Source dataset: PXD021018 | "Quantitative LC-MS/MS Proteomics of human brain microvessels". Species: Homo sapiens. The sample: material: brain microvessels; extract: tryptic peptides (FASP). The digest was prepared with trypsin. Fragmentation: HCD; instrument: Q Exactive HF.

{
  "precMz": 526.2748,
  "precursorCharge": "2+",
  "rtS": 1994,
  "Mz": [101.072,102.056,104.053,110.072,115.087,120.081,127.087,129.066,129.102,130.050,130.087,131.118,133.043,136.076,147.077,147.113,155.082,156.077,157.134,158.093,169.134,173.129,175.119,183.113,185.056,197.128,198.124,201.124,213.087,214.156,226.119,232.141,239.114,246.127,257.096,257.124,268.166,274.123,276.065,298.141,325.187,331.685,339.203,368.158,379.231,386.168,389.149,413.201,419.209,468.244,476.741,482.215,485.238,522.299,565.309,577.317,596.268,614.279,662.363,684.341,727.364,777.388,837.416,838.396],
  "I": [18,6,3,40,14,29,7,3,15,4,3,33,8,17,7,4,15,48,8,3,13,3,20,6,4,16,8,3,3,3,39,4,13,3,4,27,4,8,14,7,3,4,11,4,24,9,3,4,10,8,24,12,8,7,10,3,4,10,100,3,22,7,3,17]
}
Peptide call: VPQIEVETH (99%)
Mods: none
Chemical formula: C46H74N12O16
Precursor error: +0.4 ppm
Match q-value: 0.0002
From protein: Cytoplasmic dynein 1 heavy chain 1 (DYNC1H1, Q14204)
Neutral mass: 1050.535 Da
Peak annotations: 101.072 [immonium Q] | 102.056 [immonium E] | 110.072 [immonium H] | 156.077 [y1] | 169.134 [a2] | 197.128 [b2] | 239.114 [y2-H2O] | 257.124 [y2] | 325.187 [b3] | 339.203 [internal PQI] | 368.158 [y3-H2O] | 386.168 [y3] | 419.209 [y7-H2O²⁺] | 468.244 [internal PQIE] | 476.741 [y8²⁺] | 485.238 [y4] | 596.268 [y5-H2O] | 614.279 [y5] | 727.364 [y6] | 837.416 [y7-H2O] | 838.396 [y7-NH3]